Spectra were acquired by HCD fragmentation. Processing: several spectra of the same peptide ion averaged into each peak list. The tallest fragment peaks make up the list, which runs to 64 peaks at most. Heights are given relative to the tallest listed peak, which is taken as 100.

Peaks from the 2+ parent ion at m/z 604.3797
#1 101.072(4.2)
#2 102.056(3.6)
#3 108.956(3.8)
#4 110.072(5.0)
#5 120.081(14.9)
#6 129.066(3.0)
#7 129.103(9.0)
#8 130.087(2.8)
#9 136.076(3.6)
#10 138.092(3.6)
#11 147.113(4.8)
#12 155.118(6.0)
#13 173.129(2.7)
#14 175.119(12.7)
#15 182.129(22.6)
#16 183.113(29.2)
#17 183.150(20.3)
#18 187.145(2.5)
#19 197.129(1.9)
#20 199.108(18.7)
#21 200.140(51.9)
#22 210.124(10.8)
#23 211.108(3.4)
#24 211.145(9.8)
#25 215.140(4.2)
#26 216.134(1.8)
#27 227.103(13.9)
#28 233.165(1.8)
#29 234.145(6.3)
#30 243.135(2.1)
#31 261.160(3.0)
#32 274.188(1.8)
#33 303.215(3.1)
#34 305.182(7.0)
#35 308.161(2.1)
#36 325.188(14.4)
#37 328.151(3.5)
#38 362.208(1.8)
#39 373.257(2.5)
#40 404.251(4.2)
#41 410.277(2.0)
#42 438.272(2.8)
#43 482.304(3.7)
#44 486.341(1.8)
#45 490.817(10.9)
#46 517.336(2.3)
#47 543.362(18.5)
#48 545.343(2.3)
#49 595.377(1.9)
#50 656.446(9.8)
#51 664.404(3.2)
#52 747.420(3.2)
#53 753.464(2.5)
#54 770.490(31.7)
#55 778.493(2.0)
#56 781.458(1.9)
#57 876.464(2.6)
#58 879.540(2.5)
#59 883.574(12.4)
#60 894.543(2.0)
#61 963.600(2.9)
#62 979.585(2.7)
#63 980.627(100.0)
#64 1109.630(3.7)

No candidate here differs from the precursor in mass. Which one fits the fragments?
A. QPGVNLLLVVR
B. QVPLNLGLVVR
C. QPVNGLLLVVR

Chosen: B (QVPLNLGLVVR). b and y ions matched to peaks: 4 for A, 12 for B and 6 for C.

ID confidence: near certain, 99%
Peak identities:
- 101.072: a1+
- 175.119: y1+
- 183.150: int(PL-CO)
- 197.129: int(VP)
- 200.140: a2+
- 210.124: b2-H2O+
- 211.108: b2-NH3+
- 211.145: int(PL)
- 274.188: y2+
- 308.161: b3-NH3+
- 325.188: b3+
- 373.257: y3+
- 410.277: a4+
- 438.272: b4+
- 482.304: y9-NH3++
- 486.341: y4+
- 490.817: y9++
- 543.362: y5+
- 595.377: precursor-H2O++
- 656.446: y6+
- 753.464: y7-NH3+
- 770.490: y7+
- 883.574: y8+
- 963.600: y9-NH3+
- 980.627: y9+